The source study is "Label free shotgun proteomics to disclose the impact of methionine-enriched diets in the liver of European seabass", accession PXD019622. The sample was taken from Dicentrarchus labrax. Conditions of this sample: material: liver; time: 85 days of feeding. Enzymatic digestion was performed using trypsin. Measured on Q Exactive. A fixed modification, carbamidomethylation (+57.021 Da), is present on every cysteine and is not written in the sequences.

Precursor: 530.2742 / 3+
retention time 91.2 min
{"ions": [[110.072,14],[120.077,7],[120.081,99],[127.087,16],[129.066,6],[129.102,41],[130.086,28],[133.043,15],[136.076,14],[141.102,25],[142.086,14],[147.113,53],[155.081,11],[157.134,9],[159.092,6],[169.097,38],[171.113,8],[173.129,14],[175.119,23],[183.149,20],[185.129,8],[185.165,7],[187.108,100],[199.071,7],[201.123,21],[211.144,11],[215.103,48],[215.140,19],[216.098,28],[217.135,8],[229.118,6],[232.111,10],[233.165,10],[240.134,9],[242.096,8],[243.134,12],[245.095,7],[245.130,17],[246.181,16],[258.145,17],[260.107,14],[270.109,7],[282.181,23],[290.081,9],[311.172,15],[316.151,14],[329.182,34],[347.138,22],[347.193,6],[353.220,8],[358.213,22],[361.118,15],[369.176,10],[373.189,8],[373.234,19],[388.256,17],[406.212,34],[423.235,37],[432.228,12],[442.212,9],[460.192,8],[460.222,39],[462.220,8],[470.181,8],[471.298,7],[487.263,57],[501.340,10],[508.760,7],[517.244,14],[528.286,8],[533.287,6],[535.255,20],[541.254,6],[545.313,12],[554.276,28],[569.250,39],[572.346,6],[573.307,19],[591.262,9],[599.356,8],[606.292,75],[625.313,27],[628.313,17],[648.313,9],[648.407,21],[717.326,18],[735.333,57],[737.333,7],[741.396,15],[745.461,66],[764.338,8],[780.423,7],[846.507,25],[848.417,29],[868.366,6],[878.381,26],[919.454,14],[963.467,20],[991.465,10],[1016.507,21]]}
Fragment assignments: 129.102 (y1-H2O), 130.086 (y1-NH3), 133.043 (imm(C(cam))), 147.113 (y1), 173.129 (a2), 201.123 (b2), 246.181 (y2), 282.181 (internal IPA), 311.172 (b3-H2O), 329.182 (b3), 347.138 (internal SQM), 361.118 (internal AEC), 373.189 (internal QMI), 406.212 (y3), 432.228 (a4), 442.212 (b4-H2O), 460.222 (b4), 508.760 (y9²⁺), 517.244 (y4-H2O), 535.255 (y4), 545.313 (a5), 573.307 (b5), 606.292 (y5), 717.326 (y6-H2O), 735.333 (y6), 741.396 (b7), 848.417 (y7), 919.454 (y8), 1016.507 (y9)
Proposed sequence: LSQMIPALEAECVK
Confidence in the match: high
Modifications: only the fixed ones; Calculated mass: 1587.8001 Da; Cleavages seen: 12 of 13; Protein: AB hydrolase-1 domain-containing protein (ephx2, A0A8C4DTQ7); Measured neutral mass: 1587.801 Da
Another precursor seems to contribute: DVTPFILQK [z=2] - 215.103 (b2), 316.151 (b3), 388.256 (y3), 501.340 (y4), 648.407 (y5), 745.461 (y6), 846.507 (y7)